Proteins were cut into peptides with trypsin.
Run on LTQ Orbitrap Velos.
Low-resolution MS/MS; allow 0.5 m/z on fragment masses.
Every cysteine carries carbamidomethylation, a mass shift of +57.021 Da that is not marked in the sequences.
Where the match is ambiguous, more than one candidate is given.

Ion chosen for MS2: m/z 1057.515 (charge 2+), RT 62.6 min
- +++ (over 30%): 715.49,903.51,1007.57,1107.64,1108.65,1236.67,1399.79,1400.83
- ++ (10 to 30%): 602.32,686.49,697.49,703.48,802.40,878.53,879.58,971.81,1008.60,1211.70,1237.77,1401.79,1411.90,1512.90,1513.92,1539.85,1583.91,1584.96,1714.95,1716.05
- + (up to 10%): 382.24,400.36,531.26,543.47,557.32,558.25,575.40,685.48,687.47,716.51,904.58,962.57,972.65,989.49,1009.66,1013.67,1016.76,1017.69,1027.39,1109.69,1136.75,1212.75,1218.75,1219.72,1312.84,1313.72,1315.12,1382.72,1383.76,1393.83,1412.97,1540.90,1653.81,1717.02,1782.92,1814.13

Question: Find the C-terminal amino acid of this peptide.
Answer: K, that is, lysine.

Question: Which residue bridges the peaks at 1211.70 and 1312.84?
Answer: The residue matching the gap of 101.14 is threonine (T), residue mass 101.05.

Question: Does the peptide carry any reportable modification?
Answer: No reportable modification.

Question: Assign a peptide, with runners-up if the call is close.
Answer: GDKVMAIYEGFTVQNEANK
How sure: very high
Alternative assignments: nothing close

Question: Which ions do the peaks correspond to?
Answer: 382.24 is b4-H2O | 400.36 is b4 | 531.26 is b5 | 557.32 is y5-H2O | 575.40 is y5 | 602.32 is b6 | 685.48 is y6-H2O | 686.49 is y6-NH3 | 697.49 is b7-H2O | 703.48 is y6 | 715.49 is b7 | 716.51 is b7+i | 802.40 is y7 | 878.53 is b8 | 879.58 is b8+i | 903.51 is y8 | 904.58 is y8+i | 962.57 is y17-H2O^2 | 971.81 is y17^2 | 989.49 is b9-H2O | 1007.57 is b9 | 1008.60 is b9+i | 1107.64 is y10 | 1108.65 is y10+i | 1211.70 is b11 | 1212.75 is b11+i | 1218.75 is y11-H2O | 1219.72 is y11-NH3 | 1236.67 is y11 | 1237.77 is y11+i | 1312.84 is b12 | 1382.72 is y12-NH3 | 1393.83 is b13-H2O | 1399.79 is y12 | 1400.83 is y12+i | 1411.90 is b13 | 1412.97 is b13+i | 1512.90 is y13 | 1513.92 is y13+i | 1539.85 is b14 | 1540.90 is b14+i | 1583.91 is y14 | 1584.96 is y14+i | 1653.81 is b15 | 1714.95 is y15 | 1716.05 is y15+i | 1782.92 is b16 | 1814.13 is y16

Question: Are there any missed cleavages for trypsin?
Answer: The number of missed sites is 1: after K3.